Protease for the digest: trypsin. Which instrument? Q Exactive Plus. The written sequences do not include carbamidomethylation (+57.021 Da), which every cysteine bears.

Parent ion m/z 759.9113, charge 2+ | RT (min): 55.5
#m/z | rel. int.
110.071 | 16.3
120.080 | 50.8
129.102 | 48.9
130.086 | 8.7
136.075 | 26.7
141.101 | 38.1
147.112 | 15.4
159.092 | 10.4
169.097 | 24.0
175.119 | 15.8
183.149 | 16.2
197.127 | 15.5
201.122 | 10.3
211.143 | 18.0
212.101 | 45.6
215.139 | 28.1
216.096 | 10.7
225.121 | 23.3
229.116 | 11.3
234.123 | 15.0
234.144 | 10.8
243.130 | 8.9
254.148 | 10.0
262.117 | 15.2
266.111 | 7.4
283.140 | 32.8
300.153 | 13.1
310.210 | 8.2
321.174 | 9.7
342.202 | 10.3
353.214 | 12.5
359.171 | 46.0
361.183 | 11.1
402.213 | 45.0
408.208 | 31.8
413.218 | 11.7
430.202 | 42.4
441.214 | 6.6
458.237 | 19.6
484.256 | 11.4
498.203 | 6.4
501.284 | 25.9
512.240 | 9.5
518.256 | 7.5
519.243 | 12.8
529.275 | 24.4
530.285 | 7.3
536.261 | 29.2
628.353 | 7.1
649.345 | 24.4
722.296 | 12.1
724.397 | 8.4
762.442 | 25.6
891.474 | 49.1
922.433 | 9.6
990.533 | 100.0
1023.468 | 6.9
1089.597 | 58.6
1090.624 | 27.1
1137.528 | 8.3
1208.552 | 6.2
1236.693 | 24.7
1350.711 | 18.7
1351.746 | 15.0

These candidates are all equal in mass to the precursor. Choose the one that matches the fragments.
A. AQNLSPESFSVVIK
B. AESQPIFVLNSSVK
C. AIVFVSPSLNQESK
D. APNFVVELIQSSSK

It's D: APNFVVELIQSSSK.

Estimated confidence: 0.99
Interpreted peaks: 990.53: y9, 1089.60: y10, 120.08: immonium F, 891.47: y8, 129.10: y1-H2O, 359.17: internal PNF, 212.10: internal PN, 402.21: a4, 430.20: b4, 141.10: a2, 283.14: b3, 408.21: y4, 536.26: y5, 215.14: internal EL-CO, 762.44: y7, 1236.69: y11, 649.35: y6, 529.28: b5, 169.10: b2, 225.12: internal EL-H2O, 458.24: internal PNFV, 1350.71: y12, 147.11: y1, 262.12: internal NF, 234.12: internal NF-CO, 519.24: y5-NH3, 229.12: internal VE, 361.18: internal NFV, 234.14: y2, 216.10: internal QS, 201.12: internal VE-CO, 342.20: internal VEL, 321.17: y3, 512.24: b5-NH3, 243.13: internal EL, 130.09: y1-NH3, 724.40: y13++, 518.26: y5-H2O, 266.11: b3-NH3, 628.35: b6